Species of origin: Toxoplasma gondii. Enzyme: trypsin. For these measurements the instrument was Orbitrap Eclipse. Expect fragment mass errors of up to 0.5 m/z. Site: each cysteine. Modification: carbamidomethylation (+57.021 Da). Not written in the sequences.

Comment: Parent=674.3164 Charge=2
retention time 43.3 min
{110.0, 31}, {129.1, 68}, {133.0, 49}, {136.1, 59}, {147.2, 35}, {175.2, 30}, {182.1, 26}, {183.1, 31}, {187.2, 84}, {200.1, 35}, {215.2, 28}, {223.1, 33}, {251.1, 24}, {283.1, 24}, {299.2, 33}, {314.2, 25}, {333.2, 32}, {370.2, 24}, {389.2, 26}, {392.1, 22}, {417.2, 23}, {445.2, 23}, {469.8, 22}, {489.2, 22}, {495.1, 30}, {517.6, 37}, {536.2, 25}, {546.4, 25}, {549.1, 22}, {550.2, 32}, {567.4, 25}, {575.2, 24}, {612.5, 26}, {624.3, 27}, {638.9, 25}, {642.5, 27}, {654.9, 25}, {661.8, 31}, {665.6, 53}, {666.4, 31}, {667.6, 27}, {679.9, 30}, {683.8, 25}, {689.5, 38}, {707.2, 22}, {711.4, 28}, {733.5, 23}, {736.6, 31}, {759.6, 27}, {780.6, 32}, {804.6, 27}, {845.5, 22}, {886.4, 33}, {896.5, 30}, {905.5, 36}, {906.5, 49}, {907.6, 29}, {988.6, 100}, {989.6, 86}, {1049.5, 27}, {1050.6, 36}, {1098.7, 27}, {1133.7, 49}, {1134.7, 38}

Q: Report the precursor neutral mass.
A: First m/z − 1.00728, then × 2: 1346.618 Da.

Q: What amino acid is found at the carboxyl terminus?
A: Lysine, symbol K.

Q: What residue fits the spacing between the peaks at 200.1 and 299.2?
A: Gap of 99.1 observed, consistent with residue mass 99.1 for valine (V).

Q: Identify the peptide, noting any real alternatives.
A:
1. QAVYFDGAYGEK (99%)

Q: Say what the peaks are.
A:
y1-H2O	129.1
imm Y	136.1
y1	147.2
b2-H2O	182.1
b2-NH3	183.1
b2	200.1
b3	299.2
y3	333.2
y7^2	370.2
b4-NH3	445.2
y5	567.4
y6	624.3
parent-H2O^2	665.6
y8	886.4
y9	1049.5

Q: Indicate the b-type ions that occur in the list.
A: b2 and b3.

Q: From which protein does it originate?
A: Elongation factor G, mitochondrial (TGME49_260170, S8GCD1), residues 357 to 368.